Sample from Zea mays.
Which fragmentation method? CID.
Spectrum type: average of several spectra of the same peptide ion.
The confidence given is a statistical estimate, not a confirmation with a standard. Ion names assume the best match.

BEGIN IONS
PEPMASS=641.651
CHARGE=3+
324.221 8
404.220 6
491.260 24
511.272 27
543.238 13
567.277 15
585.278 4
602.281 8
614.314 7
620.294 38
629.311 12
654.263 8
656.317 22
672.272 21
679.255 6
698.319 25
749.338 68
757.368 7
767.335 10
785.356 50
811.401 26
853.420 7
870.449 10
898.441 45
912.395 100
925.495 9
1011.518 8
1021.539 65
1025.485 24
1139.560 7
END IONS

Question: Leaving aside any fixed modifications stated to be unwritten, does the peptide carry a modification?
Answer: No, none.

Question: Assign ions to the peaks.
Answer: y4 (491.26), b6-H2O (567.28), b6 (585.28), y5-H2O (602.28), y5 (620.29), b7 (656.32), y6 (749.34), a8 (757.37), b8-H2O (767.34), b8 (785.36), a9 (870.45), b9 (898.44), y7 (912.40), b10 (1011.52), y8 (1025.49)

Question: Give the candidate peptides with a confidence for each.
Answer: IGDIEGAELLYEEWASK - firm, 99%

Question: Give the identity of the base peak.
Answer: Identity of m/z 912.395: y7 - the last 7 residues (YEEWASK), charge 1+.

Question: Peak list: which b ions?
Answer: b6, b7, b8, b9 and b10.

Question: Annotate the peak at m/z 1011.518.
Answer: You are looking at b10 at m/z 1011.518, which corresponds to the first 10 residues (IGDIEGAELL), charge 1+.

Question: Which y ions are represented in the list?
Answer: y4, y5, y6, y7 and y8.